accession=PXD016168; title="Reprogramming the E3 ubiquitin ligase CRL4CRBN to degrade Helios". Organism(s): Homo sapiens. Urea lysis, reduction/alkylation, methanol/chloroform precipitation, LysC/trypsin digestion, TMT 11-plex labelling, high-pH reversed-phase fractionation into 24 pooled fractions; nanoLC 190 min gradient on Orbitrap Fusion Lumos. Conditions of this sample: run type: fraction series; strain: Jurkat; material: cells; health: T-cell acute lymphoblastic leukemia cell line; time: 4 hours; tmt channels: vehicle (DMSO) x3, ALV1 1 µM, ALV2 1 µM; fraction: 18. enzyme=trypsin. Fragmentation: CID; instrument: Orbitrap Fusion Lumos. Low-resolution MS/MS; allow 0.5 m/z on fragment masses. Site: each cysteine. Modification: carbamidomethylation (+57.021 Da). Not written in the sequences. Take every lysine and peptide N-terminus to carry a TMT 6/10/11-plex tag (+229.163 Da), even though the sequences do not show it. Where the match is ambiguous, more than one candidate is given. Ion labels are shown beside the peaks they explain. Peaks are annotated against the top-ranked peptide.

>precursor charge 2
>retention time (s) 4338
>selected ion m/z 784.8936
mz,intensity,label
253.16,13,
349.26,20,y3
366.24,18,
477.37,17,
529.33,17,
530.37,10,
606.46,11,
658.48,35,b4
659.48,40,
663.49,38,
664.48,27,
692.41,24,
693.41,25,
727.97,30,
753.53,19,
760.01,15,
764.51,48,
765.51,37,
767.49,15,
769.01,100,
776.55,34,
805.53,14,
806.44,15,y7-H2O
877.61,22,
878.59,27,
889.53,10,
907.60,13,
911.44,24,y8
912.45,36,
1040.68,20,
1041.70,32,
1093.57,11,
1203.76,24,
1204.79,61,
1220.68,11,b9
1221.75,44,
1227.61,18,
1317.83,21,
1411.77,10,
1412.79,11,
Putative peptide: LSLDSSCLDSSR (tentative)
Measured neutral mass: 1567.773 Da